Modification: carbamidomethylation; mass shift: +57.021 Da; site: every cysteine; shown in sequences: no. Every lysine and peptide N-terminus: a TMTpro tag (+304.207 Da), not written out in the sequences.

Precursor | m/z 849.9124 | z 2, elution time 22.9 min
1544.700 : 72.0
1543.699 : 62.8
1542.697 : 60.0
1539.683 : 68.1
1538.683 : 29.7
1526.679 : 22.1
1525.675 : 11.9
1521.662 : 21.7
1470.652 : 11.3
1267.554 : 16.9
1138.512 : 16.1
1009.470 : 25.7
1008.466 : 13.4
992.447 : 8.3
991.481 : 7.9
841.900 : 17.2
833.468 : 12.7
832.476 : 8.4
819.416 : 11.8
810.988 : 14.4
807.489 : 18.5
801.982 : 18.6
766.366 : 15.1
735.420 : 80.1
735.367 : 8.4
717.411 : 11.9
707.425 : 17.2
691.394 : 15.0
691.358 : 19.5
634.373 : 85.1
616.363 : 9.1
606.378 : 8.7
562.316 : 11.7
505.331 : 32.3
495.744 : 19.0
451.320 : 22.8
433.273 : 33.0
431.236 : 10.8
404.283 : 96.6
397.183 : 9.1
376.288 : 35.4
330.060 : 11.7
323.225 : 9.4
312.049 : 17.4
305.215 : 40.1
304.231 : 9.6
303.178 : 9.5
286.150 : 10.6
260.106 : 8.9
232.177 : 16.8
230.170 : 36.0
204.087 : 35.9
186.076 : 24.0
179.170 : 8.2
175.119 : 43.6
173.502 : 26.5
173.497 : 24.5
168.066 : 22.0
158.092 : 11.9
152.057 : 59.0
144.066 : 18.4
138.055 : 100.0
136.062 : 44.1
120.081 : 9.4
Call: QEEQNGFMQQR
ID confidence: very likely, 90%
Mods: only the fixed ones; Molecular formula: C64[13C]7H112N20[15N]2O24S; Calculated monoisotopic mass: 1697.8116 Da; Backbone bonds with an ion: 8 of 10; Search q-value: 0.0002; Protein match: Protein piccolo (Pclo, Q9JKS6); Taxon: Rattus norvegicus; Residues the ladder does not order: G6-M8
Peaks accounted for:
y1	175.119
intact tag	305.215
b1	433.273
b3	691.358
y6	766.366
y8	1008.466
y1-NH3	158.092
b4	819.416
b2	562.316
y3	431.236
y2-NH3	286.150
y2	303.178
imm. F	120.081

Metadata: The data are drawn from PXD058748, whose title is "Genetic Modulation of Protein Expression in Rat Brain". The material is from Rattus norvegicus. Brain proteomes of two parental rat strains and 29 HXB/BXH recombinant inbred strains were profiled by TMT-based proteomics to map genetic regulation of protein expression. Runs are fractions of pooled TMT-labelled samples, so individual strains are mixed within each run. Sample details: material: whole brain. Protein digestion was performed with trypsin. Fragment spectra were generated by HCD and measured on Orbitrap Fusion.